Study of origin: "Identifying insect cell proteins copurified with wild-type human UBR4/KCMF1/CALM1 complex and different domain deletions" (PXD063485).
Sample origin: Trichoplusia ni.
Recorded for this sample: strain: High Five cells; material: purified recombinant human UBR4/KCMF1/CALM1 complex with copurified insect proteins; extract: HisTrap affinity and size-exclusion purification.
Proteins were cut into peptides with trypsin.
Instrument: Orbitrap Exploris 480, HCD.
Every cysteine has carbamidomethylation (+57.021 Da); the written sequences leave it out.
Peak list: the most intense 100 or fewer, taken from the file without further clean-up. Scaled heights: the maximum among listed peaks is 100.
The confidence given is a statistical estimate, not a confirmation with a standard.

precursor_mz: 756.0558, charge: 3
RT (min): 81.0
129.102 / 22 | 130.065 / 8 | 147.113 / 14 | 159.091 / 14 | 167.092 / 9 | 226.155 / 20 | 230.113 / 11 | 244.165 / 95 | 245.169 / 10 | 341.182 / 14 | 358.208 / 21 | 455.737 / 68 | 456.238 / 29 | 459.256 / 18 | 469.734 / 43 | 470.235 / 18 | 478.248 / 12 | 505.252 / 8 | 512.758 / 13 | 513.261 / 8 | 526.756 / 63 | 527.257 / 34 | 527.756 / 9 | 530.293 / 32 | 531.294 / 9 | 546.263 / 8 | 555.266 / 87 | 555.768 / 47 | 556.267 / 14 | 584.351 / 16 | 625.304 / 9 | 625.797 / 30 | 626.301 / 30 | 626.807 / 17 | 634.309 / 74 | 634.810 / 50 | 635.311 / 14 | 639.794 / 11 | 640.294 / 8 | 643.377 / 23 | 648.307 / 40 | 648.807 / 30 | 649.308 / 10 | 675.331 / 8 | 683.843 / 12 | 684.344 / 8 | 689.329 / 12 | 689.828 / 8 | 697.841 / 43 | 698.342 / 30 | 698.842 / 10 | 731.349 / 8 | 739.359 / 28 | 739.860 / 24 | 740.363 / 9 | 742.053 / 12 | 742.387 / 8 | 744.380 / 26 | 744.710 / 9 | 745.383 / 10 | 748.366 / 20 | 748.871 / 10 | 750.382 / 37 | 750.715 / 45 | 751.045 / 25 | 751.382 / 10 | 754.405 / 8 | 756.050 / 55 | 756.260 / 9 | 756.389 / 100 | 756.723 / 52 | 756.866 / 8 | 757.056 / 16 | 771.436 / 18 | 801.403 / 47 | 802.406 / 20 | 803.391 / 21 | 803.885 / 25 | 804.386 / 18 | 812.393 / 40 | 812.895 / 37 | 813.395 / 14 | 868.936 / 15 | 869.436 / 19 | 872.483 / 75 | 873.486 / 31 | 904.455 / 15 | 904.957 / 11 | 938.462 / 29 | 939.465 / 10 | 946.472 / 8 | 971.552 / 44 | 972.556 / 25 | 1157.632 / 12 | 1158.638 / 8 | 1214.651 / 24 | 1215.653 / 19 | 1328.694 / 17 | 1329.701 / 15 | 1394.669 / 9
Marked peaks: 147.11 y1, 244.17 y2, 358.21 y3, 459.26 y4, 530.29 y5, 643.38 y6, 771.44 y7, 872.48 y8, 971.55 y9, 1157.63 y10, 1214.65 y11, 1328.69 y12, 584.35 b5, 744.38 b6, 801.40 b7, 938.46 b8, 469.73 b8^2, 526.76 b9^2, 555.27 b10^2, 648.31 b11^2, 1394.67 b12, 697.84 b12^2, 748.37 b13^2, 812.39 b14^2, 868.94 b15^2, 904.46 b16^2, 226.16 y2-H2O, 341.18 y3-NH3, 754.41 y7-NH3, 546.26 b10-H2O^2, 639.79 b11-NH3^2, 689.33 b12-NH3^2, 739.36 b13-H2O^2, 803.39 b14-H2O^2, 803.89 b14-NH3^2, 946.47 b17-NH3^2, 129.10 a1, 750.38 parent-NH3^3, 756.05 parent^3, 230.11 internal TQ, 159.09 imm W, 245.17 y2+i, 470.24 b8^2+i, 527.26 b9^2+i, 527.76 b9^2+2i, 531.29 y5+i, 555.77 b10^2+i, 556.27 b10^2+2i, 640.29 b11-NH3^2+i, 648.81 b11^2+i, 649.31 b11^2+2i, 689.83 b12-NH3^2+i, 698.34 b12^2+i, 698.84 b12^2+2i, 739.86 b13-H2O^2+i, 740.36 b13-H2O^2+2i, 745.38 b6+i, 748.87 b13^2+i, 750.72 parent-NH3^3+i, 751.05 parent-NH3^3+2i, 751.38 parent-NH3^3+3i, 756.39 parent^3+i, 756.72 parent^3+2i, 757.06 parent^3+3i, 802.41 b7+i, 804.39 b14-NH3^2+i, 812.90 b14^2+i, 813.40 b14^2+2i, 869.44 b15^2+i, 873.49 y8+i, 904.96 b16^2+i, 939.47 b8+i, 972.56 y9+i, 1158.64 y10+i, 1215.65 y11+i, 1329.70 y12+i
Peptide candidates: {"[Carbamyl]-LRGTLCGHNGWVTQIATNPK": 0.55, "none of these": 0.45}